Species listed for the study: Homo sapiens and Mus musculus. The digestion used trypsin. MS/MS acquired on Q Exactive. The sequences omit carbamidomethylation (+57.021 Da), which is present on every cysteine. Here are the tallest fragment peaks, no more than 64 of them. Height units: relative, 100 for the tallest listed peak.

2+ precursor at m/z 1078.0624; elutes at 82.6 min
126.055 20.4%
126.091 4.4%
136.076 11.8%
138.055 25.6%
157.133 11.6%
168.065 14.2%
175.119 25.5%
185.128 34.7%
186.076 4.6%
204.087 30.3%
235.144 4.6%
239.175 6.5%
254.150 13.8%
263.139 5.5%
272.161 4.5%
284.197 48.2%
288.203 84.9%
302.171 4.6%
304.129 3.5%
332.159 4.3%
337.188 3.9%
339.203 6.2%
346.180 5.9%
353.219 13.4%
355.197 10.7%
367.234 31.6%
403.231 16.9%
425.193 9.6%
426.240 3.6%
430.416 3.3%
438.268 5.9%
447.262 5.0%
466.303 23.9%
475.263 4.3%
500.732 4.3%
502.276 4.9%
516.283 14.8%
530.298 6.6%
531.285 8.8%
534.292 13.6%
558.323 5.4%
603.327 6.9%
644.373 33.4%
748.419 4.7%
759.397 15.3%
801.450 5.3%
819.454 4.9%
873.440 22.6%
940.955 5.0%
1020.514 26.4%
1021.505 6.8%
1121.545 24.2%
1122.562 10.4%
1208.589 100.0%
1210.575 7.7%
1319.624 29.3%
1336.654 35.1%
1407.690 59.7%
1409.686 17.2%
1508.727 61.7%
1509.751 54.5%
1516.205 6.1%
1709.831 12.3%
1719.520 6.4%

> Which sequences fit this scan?
ALVYSITAQSTFNDLQDLR
Assignment confidence: 90%

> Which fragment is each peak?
{"175.12": "y1", "288.20": "y2", "403.23": "y3", "531.29": "y4", "644.37": "y5", "759.40": "y6", "873.44": "y7", "1020.51": "y8", "1121.55": "y9", "1208.59": "y10", "1336.65": "y11", "1407.69": "y12", "1508.73": "y13", "185.13": "b2", "284.20": "b3", "447.26": "b4", "534.29": "b5", "748.42": "b7", "819.45": "b8", "1319.62": "y11-NH3", "516.28": "b5-H2O", "801.45": "b8-H2O", "157.13": "a2", "235.14": "internal VY-CO", "263.14": "internal VY", "302.17": "internal SIT", "136.08": "immonium Y"}

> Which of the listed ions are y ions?
y1, y2, y3, y4, y5, y6, y7, y8, y9, y10, y11, y12 and y13.

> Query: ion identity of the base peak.
The m/z 1208.589 peak is y10, meaning the last 10 residues (STFNDLQDLR), charge 1+.